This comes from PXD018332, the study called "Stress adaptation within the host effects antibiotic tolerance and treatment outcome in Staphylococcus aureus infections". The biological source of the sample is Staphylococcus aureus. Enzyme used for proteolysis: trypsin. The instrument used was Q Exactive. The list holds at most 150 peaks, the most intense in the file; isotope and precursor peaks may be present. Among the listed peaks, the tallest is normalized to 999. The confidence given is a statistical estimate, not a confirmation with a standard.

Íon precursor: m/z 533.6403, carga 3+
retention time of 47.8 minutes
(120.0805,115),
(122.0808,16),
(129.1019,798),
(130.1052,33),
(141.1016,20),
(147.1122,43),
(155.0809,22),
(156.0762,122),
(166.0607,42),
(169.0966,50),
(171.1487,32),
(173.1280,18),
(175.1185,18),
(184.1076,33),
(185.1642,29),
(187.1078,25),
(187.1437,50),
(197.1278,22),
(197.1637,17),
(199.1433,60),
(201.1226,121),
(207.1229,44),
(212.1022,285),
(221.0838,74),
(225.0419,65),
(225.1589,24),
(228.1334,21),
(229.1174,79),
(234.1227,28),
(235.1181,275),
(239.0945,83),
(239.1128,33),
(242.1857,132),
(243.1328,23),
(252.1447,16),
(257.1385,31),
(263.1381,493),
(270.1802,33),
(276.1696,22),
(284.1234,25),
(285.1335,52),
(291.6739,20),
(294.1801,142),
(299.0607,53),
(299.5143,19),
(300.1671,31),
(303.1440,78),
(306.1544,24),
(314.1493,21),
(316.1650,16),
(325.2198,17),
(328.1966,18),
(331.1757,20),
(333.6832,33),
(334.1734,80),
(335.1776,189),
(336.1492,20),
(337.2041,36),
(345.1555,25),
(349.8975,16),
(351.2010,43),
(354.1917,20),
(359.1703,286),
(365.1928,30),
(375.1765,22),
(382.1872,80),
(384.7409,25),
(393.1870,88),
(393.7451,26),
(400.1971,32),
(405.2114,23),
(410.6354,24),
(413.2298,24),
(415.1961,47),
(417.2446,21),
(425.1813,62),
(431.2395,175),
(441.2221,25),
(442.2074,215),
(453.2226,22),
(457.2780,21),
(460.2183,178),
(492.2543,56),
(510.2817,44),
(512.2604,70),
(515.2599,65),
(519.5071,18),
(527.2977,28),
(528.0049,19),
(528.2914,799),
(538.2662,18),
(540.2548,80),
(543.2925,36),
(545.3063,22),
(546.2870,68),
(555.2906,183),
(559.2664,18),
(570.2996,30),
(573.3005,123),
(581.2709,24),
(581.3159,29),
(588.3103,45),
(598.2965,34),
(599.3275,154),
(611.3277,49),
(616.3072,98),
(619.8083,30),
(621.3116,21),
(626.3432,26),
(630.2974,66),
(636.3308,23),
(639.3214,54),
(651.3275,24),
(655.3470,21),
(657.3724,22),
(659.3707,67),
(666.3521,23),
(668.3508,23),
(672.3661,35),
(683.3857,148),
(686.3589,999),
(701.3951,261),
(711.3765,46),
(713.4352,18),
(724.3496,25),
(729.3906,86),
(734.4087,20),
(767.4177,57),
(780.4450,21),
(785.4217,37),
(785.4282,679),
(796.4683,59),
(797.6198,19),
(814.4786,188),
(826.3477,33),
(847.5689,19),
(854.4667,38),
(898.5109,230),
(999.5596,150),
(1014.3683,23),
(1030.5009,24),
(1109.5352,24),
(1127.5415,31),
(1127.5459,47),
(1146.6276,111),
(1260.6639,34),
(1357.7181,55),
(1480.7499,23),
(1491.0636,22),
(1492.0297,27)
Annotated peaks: y(1) = 147.1122, y(2) = 294.1801, y(3) = 431.2395, y(4) = 528.2914, y(5) = 599.3275, y(5)++ = 300.1671, y(6) = 686.3589, y(7) = 785.4282, y(8) = 898.5109, y(9) = 999.5596, y(10) = 1146.6276, y(11) = 1260.6639, y(12) = 1357.7181, b(2) = 242.1857, b(6) = 701.3951, b(6)++ = 351.2010, b(7) = 814.4786, b(8)++ = 457.2780, y(1)-H2O = 129.1019, y(2)-H2O = 276.1696, y(3)-H2O = 413.2298, y(4)-H2O = 510.2817, y(6)-H2O = 668.3508, y(7)-H2O = 767.4177, y(13)-H2O++ = 734.4087, b(2)-NH3 = 225.1589, b(5)-H2O++ = 291.6739, b(6)-H2O = 683.3857, b(7)-H2O = 796.4683, int(AP-CO) = 141.1016, int(AP) = 169.0966, int(PN-CO) = 184.1076, int(VS) = 187.1078, int(PH-CO) = 207.1229, int(PN) = 212.1022, int(PH) = 235.1181, int(HF-CO) = 257.1385, int(HF) = 285.1335, int(APH) = 306.1544, int(PNF) = 359.1703, int(PHF) = 382.1872, int(SAPH) = 393.1870, int(APHF) = 453.2226, int(PNFT) = 460.2183, int(PNFTI) = 573.3005, int(PNFTIV) = 672.3661, imm(F) = 120.0805, y(1)-H2O isotope = 130.1052
Ranked matches:
1. IKPNFTIVSAPHFK (almost certain)
Modified residues: none
Calculated monoisotopic mass: 1597.8980 Da
Bond coverage: 12 of 13
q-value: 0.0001
Precursor neutral mass: 1597.899 Da
Order not fixed by the main ion series: I1-K2